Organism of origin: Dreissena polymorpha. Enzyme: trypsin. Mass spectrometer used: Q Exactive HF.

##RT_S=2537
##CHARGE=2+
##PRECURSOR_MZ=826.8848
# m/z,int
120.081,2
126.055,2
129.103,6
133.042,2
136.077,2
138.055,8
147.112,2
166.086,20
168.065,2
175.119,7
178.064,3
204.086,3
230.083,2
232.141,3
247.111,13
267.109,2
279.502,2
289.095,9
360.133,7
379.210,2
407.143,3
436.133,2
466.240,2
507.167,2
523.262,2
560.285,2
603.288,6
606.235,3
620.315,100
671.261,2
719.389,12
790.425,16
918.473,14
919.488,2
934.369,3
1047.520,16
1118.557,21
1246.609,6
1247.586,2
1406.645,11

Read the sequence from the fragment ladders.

The precursor m/z of 826.8848 at charge 2+ translates to a neutral mass of 1651.755 Da.

y series (read from the C-terminus; start 19.018, water plus a proton):
y1 175.119: +156.101 = R
y2 232.141: +57.022 = G
y3 379.210: +147.069 = F
y4 466.240: +87.030 = S
y5 523.262: +57.022 = G
y6 620.315: +97.053 = P
y7 719.389: +99.074 = V
y8 790.425: +71.036 = A
y9 918.473: +128.048 = Q
y10 1047.520: +129.047 = E
y11 1118.557: +71.037 = A
y12 1246.609: +128.052 = Q
y13 1406.645: +160.036 = C(+57.02)
From the last y ion to the whole peptide (MH+): 246.12 = a gap that may be F + V, or M(+15.99) + V (this step gives no order)

b ladder from the N-terminus, baseline proton = 1.007:
b2 247.111: +246.104 = a gap that may be M(+15.99) + V (this step gives no order)
b3 407.143: +160.032 = C(+57.02)
b5 606.235: +199.092 = a gap that may be A + Q (this step gives no order)
b(n) 934.369: +328.134 = residues not identified by this step

From these steps alone: [246.104 Da]C[Carbamidomethyl]QAEQAVPGSFGR.

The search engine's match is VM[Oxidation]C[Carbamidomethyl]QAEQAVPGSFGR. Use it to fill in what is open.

- VM[Oxidation]: calculated 246.104, observed 246.104
The peptide's calculated mass is 1651.745 Da.

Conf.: 90%
What each peak is: 120.081 [imm(F)]; 133.042 [imm(C(cam))]; 175.119 [y1]; 232.141 [y2]; 247.111 [b2]; 289.095 [int C[Carbamidomethyl]Q]; 360.133 [int C[Carbamidomethyl]QA]; 379.210 [y3]; 407.143 [b3]; 436.133 [int M[Oxidation]C[Carbamidomethyl]Q]; 466.240 [y4]; 507.167 [int M[Oxidation]C[Carbamidomethyl]QA]; 523.262 [y5]; 603.288 [y6-NH3]; 606.235 [b5]; 620.315 [y6]; 719.389 [y7]; 790.425 [y8]; 918.473 [y9]; 934.369 [b8]; 1047.520 [y10]; 1118.557 [y11]; 1246.609 [y12]; 1406.645 [y13]